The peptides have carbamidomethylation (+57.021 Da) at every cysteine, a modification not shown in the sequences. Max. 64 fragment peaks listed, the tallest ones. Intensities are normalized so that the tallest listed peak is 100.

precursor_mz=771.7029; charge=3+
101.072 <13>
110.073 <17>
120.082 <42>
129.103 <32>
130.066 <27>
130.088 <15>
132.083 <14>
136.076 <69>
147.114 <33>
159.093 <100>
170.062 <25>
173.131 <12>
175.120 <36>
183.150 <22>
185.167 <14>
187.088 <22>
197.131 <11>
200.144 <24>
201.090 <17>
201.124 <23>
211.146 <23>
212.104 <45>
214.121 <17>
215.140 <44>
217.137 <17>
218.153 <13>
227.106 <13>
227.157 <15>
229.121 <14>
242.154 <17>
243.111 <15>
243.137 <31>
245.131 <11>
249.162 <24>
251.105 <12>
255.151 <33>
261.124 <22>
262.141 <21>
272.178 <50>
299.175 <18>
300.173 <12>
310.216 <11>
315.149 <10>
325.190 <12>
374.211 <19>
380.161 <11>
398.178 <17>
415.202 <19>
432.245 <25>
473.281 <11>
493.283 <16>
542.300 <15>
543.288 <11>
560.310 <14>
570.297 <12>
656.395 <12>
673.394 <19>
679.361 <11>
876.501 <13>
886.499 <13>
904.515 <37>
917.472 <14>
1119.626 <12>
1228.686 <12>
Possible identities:
1) YPIVSIEDPFDQDDWGAFAK [99%]
Modified residues: none
Molecular formula: C108H149N23O34
Precursor mass error: +10.0 ppm
Cleavages seen: 10 of 19
Taxon: Clonorchis sinensis
Stretches of unproven order: Y1-P2, E7-D8, P9-D14, G16-F18
Annotation: 101.072 (imm. Q) | 120.082 (imm. F) | 129.103 (y1-H2O) | 130.088 (y1-NH3) | 136.076 (imm. Y) | 147.114 (y1) | 159.093 (imm. W) | 201.124 (y2-NH3) | 218.153 (y2) | 243.111 (b2-H2O) | 261.124 (b2) | 310.216 (internal PIV) | 315.149 (internal WGA) | 374.211 (b3) | 473.281 (b4) | 493.283 (y5) | 542.300 (b5-H2O) | 560.310 (b5) | 673.394 (b6) | 679.361 (y6) | 917.472 (b8)

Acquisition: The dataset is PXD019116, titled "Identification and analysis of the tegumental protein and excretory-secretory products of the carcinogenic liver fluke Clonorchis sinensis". The study covers Rattus norvegicus and Clonorchis sinensis. The sample: time: adult stage. The protease used was trypsin. Mass spectrometer used: LTQ Orbitrap Elite.